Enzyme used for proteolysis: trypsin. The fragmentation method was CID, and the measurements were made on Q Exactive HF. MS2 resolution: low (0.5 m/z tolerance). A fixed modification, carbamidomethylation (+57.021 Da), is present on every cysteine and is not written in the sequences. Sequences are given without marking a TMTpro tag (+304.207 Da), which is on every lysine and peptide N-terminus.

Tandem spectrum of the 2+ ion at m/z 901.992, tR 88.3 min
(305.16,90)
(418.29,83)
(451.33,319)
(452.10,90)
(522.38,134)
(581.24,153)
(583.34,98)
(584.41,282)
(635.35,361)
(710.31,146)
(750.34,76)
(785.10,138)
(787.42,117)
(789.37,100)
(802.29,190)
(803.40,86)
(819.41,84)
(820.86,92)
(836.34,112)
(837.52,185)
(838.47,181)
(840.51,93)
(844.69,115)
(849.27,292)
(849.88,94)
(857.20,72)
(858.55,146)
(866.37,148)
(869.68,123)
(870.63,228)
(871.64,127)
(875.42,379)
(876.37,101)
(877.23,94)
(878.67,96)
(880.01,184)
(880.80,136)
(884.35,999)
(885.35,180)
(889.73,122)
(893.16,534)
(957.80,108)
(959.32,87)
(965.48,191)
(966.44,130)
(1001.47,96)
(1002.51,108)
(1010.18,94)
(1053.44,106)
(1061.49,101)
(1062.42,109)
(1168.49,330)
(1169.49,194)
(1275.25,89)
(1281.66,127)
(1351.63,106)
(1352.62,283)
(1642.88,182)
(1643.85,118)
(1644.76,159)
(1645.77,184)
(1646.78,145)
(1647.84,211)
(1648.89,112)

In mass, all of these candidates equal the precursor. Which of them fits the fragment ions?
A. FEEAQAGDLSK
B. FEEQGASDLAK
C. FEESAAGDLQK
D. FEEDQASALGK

FEEQGASDLAK, choice B.

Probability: 99%
Fragment annotation:
893.16: p-H2O(2+)
635.35: y3
1168.49: b8
451.33: y1
1352.62: b10
1169.49: b8 13C
965.48: y7
837.52: y5
581.24: b2
710.31: b3
522.38: y2
1281.66: b9
1053.44: b7
1351.63: y10
819.41: y5-H2O
750.34: y4